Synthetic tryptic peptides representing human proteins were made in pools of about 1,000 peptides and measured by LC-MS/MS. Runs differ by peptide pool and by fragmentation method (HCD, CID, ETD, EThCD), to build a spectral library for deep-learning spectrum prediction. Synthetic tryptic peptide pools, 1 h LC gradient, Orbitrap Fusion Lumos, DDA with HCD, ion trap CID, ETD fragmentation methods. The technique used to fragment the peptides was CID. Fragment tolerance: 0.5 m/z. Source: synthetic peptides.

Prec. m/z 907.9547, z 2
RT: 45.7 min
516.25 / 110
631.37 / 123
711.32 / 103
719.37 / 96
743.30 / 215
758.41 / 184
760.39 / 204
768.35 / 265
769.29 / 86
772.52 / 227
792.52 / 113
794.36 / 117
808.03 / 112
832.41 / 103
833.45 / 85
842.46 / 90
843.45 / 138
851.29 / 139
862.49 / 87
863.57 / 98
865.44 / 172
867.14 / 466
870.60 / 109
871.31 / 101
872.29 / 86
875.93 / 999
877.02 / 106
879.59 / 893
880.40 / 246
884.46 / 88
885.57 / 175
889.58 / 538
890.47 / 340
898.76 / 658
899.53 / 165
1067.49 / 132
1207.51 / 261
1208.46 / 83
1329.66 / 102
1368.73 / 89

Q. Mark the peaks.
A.
516.25 y4
631.37 y5 +D
768.35 y6 +H
1067.49 y9 +SLV
1329.66 y11 +M(ox)D
758.41 y13^2+ +SV
808.03 y14^2+ +V
843.45 y15^2+ +A
898.76 parent-H2O^2+
769.29 y6 13C

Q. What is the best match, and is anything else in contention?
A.
* EAVSVM(ox)DSLVHDILDR (high, 99%)

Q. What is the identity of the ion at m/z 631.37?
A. The peak at m/z 631.37 is assigned to y5, which represents the last 5 residues (DILDR), charge 1+.

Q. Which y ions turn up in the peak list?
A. y4, y5, y6, y9, y11, y13, y14 and y15.